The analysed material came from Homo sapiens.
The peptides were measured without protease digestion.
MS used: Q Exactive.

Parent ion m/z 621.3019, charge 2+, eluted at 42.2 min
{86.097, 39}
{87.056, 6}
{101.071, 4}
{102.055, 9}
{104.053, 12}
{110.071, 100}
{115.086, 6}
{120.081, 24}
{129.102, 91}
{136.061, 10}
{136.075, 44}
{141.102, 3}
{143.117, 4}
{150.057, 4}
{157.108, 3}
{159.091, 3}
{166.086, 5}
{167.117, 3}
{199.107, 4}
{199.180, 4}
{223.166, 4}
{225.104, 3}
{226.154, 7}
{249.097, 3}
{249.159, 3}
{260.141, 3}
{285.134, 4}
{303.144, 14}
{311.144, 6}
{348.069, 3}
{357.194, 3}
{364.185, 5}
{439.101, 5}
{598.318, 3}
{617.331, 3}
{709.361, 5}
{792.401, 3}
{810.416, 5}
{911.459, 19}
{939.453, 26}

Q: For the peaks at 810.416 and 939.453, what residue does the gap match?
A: The step is 129.037; glutamate (E) has residue mass 129.043 and matches it.

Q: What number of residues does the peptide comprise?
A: Its length is 9 residues.

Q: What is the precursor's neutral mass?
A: Applying (m/z − 1.00728) × 2 yields 1240.589 Da.

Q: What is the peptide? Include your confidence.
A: RFIYETEHF (99%)

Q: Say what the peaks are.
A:
- Imm-H, 110.071
- Imm-Y, 136.075
- Imm-L/I, 86.097
- b7, 939.453
- Imm-F, 120.081
- a7, 911.459
- y2, 303.144
- Imm-E, 102.055
- b5, 709.361
- b6, 810.416
- y1, 166.086
- y2-H2O, 285.134
- b6-H2O, 792.401